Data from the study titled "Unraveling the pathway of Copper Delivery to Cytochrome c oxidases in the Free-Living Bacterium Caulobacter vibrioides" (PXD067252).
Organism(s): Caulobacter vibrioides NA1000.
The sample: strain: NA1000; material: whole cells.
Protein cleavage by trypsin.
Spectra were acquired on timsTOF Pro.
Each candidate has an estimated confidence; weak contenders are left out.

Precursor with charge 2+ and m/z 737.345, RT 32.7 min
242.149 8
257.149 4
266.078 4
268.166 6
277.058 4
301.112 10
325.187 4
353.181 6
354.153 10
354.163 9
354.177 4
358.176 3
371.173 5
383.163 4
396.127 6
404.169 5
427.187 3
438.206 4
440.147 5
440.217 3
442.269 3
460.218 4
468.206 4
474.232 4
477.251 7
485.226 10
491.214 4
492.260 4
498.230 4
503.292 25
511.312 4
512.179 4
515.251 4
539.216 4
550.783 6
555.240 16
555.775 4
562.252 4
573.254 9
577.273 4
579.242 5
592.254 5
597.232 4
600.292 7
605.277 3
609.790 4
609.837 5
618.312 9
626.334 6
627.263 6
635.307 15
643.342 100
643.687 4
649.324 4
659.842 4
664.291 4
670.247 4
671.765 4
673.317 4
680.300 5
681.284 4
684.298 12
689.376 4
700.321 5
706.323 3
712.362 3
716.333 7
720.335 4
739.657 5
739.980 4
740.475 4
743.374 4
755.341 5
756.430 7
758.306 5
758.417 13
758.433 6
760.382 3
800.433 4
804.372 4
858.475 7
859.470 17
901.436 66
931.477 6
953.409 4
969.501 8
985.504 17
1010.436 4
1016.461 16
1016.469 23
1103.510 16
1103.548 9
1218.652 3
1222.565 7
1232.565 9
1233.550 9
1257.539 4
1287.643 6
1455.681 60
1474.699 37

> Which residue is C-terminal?
It is lysine (K).

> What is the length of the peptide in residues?
13 residues long.

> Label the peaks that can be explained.
242.149 b2; 353.181 b3-H2O; 354.163 b3-NH3; 440.217 b4-H2O; 503.292 y5; 555.240 b5-H2O; 573.254 b5; 600.292 y6-H2O; 618.312 y6; 673.317 y12^2+; 684.298 PWDGVE internal; 901.436 y8; 953.409 b8-H2O; 1010.436 b9-H2O; 1016.469 y9; 1103.510 y10; 1232.565 y11

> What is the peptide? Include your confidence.
- QLQ[Deamidated]SDPWDGVEAK, probable

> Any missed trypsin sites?
The peptide contains none.

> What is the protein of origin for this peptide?
30S ribosomal protein S1 (CCNA_03702, A0A0H3CCW5), residues 271 to 283.